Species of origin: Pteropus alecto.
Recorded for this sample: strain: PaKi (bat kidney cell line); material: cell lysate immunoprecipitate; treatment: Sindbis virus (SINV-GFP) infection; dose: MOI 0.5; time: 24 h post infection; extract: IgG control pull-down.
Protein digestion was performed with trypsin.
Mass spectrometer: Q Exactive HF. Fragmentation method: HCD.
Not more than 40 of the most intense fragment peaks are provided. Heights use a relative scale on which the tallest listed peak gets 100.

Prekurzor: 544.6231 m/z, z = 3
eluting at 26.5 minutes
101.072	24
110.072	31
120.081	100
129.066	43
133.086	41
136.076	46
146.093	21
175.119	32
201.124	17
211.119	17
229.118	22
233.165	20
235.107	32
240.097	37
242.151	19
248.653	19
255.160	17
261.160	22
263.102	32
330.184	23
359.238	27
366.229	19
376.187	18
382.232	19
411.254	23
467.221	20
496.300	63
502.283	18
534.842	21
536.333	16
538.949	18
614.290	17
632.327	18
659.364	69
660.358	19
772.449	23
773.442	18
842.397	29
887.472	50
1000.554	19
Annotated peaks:
101.072	a1
110.072	Imm-H
120.081	Imm-F
136.076	Imm-Y
175.119	y1
201.124	ID-CO internal
229.118	ID internal
233.165	FL-CO internal
235.107	DF-CO internal
240.097	b2-NH3
242.151	QI internal
248.653	y4^2
261.160	FL internal
263.102	DF internal
330.184	y5^2
359.238	y3
376.187	IDF internal
467.221	b4-H2O
496.300	y4
538.949	prec-NH3^3
614.290	b5-H2O
659.364	y5
772.449	y6
842.397	b7-H2O
887.472	y7
1000.554	y8
Match: QQIDFLDIYHALR [99%]
Formula: C75H114N20O21 | Calculated mass: 1630.8467 Da | Mass error: +0.4 ppm | Share of listed intensity explained: 73% | Backbone bonds with an ion: 7 of 12 | Protein: LETM1 domain-containing protein 1 (PAL_GLEAN10005130, L5L6Y7) | Position in protein: 175-187 | Species: Pteropus alecto | Precursor neutral mass: 1630.847 Da